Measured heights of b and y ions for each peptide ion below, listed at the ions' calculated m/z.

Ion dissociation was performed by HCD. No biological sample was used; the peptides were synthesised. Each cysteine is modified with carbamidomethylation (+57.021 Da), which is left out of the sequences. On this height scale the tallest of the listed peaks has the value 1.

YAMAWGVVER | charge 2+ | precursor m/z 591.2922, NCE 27
175.119 0.06 [y1],
235.108 0.64 [b2],
304.162 0.05 [y2],
366.148 0.36 [b3],
373.203 0.08 [y6(2+)],
403.230 0.12 [y3],
437.185 0.18 [b4],
474.242 0.12 [y8(2+)],
502.298 0.08 [y4],
559.320 0.82 [y5],
623.265 0.07 [b5],
745.399 1.00 [y6],
816.436 0.77 [y7],
947.477 0.66 [y8],
1018.514 0.15 [y9]

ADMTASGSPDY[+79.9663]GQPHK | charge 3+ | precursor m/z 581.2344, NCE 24
147.113 0.04 [y1],
187.071 0.19 [b2],
318.112 0.10 [b3],
381.224 0.17 [y3],
405.171 0.01 [y6(2+)],
419.159 0.19 [b4],
490.197 0.07 [b5],
511.211 0.69 [y8(2+)],
554.727 0.16 [y9(2+)],
566.305 0.05 [y5],
577.229 0.02 [b6],
583.237 0.34 [y10(2+)],
626.753 0.87 [y11(2+)],
662.272 1.00 [y12(2+)],
712.796 0.81 [y13(2+)],
778.316 0.31 [y14(2+)],
809.334 0.04 [y6],
835.829 0.07 [y15(2+)],
924.361 0.01 [y7],
1021.414 0.25 [y8],
1108.446 0.03 [y9],
1165.467 0.04 [y10]

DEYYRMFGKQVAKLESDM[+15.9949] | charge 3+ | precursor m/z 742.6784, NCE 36
166.053 1.00 [y1],
245.077 0.66 [b2],
281.080 0.35 [y2],
364.156 0.02 [b5(2+)],
368.112 0.18 [y3],
408.140 0.18 [b3],
497.155 0.04 [y4],
571.203 0.01 [b4],
582.800 0.02 [y10(2+)],
595.769 0.03 [b9(2+)],
610.239 0.08 [y5],
611.311 0.01 [y11(2+)],
659.798 0.47 [b10(2+)],
709.332 0.15 [b11(2+)],
727.305 0.23 [b5],
738.334 0.15 [y6],
744.851 0.05 [b12(2+)],
808.898 0.08 [b13(2+)],
809.371 0.32 [y7],
828.416 0.02 [y14(2+)],
858.345 0.14 [b6],
865.440 0.08 [b14(2+)],
908.439 0.19 [y8],
909.948 0.03 [y15(2+)],
929.961 0.10 [b15(2+)],
973.477 0.04 [b16(2+)],
991.479 0.03 [y16(2+)],
1005.413 0.18 [b7],
1030.991 0.04 [b17(2+)],
1036.498 0.04 [y9],
1062.435 0.25 [b8],
1190.530 0.33 [b9],
1318.589 0.02 [b10]

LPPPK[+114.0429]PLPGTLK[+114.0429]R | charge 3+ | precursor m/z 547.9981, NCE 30
175.119 0.05 [y1],
211.144 0.19 [b2],
324.197 0.04 [b5(2+)],
372.724 0.15 [b6(2+)],
393.235 0.41 [y6(2+)],
417.257 0.04 [y2],
429.266 0.04 [b7(2+)],
498.303 0.01 [y8(2+)],
530.341 0.03 [y3],
631.389 0.07 [y4],
647.388 0.22 [b5],
667.899 0.11 [y10(2+)],
688.410 0.18 [y5],
716.425 1.00 [y11(2+)],
744.440 0.10 [b6],
764.952 0.07 [y12(2+)],
785.463 0.56 [y6],
857.524 0.10 [b7],
995.600 0.10 [y8]

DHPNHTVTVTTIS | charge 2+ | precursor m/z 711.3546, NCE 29
106.050 0.27 [y1],
110.071 0.19 [imm(H)],
219.134 0.46 [y2],
253.093 1.00 [b2],
401.186 0.19 [b7(2+)],
421.229 0.12 [y4],
451.709 0.96 [b8(2+)],
501.244 0.69 [b9(2+)],
551.767 0.38 [b10(2+)],
601.248 0.12 [b5],
602.291 0.46 [b11(2+)],
653.841 0.27 [y12(2+)],
658.833 0.31 [b12(2+)],
801.364 0.35 [b7],
902.411 0.19 [b8],
1001.480 0.38 [b9],
1203.575 0.12 [b11]

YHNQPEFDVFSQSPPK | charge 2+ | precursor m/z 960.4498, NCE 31
147.113 0.03 [y1],
244.166 0.17 [y2],
301.130 1.00 [b2],
341.218 0.70 [y3],
415.172 0.35 [b3],
428.250 0.15 [y4],
516.214 0.02 [b8(2+)],
543.231 0.28 [b4],
556.309 0.04 [y5],
639.283 0.01 [b10(2+)],
643.341 0.09 [y6],
689.338 0.03 [y12(2+)],
769.326 0.03 [b6],
790.409 0.10 [y7],
878.918 0.08 [y15(2+)],
889.478 0.08 [y8],
916.395 0.02 [b7],
1004.505 0.06 [y9],
1031.422 0.04 [b8],
1130.490 0.06 [b9],
1151.573 0.06 [y10],
1277.559 0.03 [b10],
1280.616 0.03 [y11],
1377.668 0.47 [y12],
1492.649 0.02 [b12],
1505.727 0.03 [y13],
1579.681 0.04 [b13],
1619.770 0.14 [y14]

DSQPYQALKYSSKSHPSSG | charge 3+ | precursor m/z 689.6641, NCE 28
203.066 0.08 [b2],
331.125 0.05 [b3],
347.156 0.17 [y4],
428.178 0.01 [b4],
484.215 0.01 [y5],
518.738 0.01 [y10(2+)],
571.247 0.02 [y6],
582.786 0.02 [y11(2+)],
674.846 0.04 [y13(2+)],
738.876 0.04 [y14(2+)],
786.374 0.02 [y8],
860.918 0.06 [b15(2+)],
868.934 1.00 [y16(2+)],
873.406 0.03 [y9],
932.963 0.03 [y17(2+)],
1036.469 0.04 [y10],
1164.564 0.02 [y11]

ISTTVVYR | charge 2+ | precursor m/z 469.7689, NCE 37
175.119 0.59 [y1],
201.123 0.26 [b2],
302.171 0.06 [b3],
338.182 0.20 [y2],
437.251 0.46 [y3],
536.319 0.46 [y4],
637.367 0.43 [y5],
738.414 0.60 [y6],
825.446 1.00 [y7]

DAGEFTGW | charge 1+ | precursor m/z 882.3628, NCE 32
187.071 1.00 [b2],
205.097 0.42 [y1],
244.093 0.53 [b3],
262.119 0.59 [y2],
363.166 0.23 [y3],
373.135 0.63 [b4],
510.235 0.12 [y4],
520.204 0.18 [b5],
621.251 0.14 [b6]

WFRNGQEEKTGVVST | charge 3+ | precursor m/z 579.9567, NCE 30
120.066 0.87 [y1],
207.098 1.00 [y2],
306.166 0.16 [y3],
331.164 0.03 [b5(2+)],
334.155 0.05 [b2],
395.193 0.03 [b6(2+)],
462.256 0.02 [y5],
490.256 0.10 [b3],
588.283 0.10 [b9(2+)],
604.299 0.06 [b4],
624.807 0.02 [y12(2+)],
638.807 0.15 [b10(2+)],
661.320 0.07 [b5],
667.318 0.20 [b11(2+)],
691.398 0.03 [y7],
702.857 0.48 [y13(2+)],
716.852 0.70 [b12(2+)],
766.386 0.52 [b13(2+)],
776.392 0.12 [y14(2+)],
789.379 0.17 [b6],
809.902 0.13 [b14(2+)],
820.441 0.04 [y8],
918.422 0.17 [b7],
949.484 0.03 [y9],
1047.464 0.29 [b8],
1175.559 0.11 [b9]

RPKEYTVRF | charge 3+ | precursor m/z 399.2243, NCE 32
166.086 0.09 [y1],
254.161 0.49 [b2],
256.153 0.20 [b4(2+)],
261.655 0.02 [y4(2+)],
322.187 0.16 [y2],
337.685 0.06 [b5(2+)],
343.187 0.02 [y5(2+)],
382.256 0.37 [b3],
388.208 0.01 [b6(2+)],
421.256 0.44 [y3],
471.756 0.02 [y7(2+)],
511.299 0.28 [b4],
515.793 0.01 [b8(2+)],
520.282 0.08 [y8(2+)],
522.303 1.00 [y4],
674.362 0.03 [b5],
685.367 0.53 [y5],
814.409 0.15 [y6],
942.504 0.02 [y7],
1039.557 0.02 [y8]

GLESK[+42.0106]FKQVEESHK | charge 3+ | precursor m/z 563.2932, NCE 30
147.113 0.04 [y1],
171.113 0.22 [b2],
284.172 0.03 [y2],
300.155 0.03 [b3],
371.204 0.05 [y3],
387.187 0.03 [b4],
492.759 0.03 [y8(2+)],
500.246 0.06 [y4],
557.293 0.04 [b5],
566.293 0.08 [y9(2+)],
629.289 0.13 [y5],
651.346 0.10 [y10(2+)],
694.862 0.57 [y11(2+)],
728.357 0.10 [y6],
759.383 1.00 [y12(2+)],
832.456 0.02 [b7],
856.416 0.08 [y7],
960.515 0.03 [b8],
984.511 0.05 [y8],
1131.579 0.04 [y9]

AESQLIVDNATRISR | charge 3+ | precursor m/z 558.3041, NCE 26
175.119 0.03 [y1],
201.087 0.27 [b2],
288.119 0.05 [b3],
409.236 0.12 [y7(2+)],
416.178 0.03 [b4],
466.749 0.12 [y8(2+)],
516.283 0.44 [y9(2+)],
529.262 0.06 [b5],
572.825 0.78 [y10(2+)],
629.367 0.75 [y11(2+)],
693.397 0.20 [y12(2+)],
736.913 1.00 [y13(2+)],
801.434 0.08 [y14(2+)]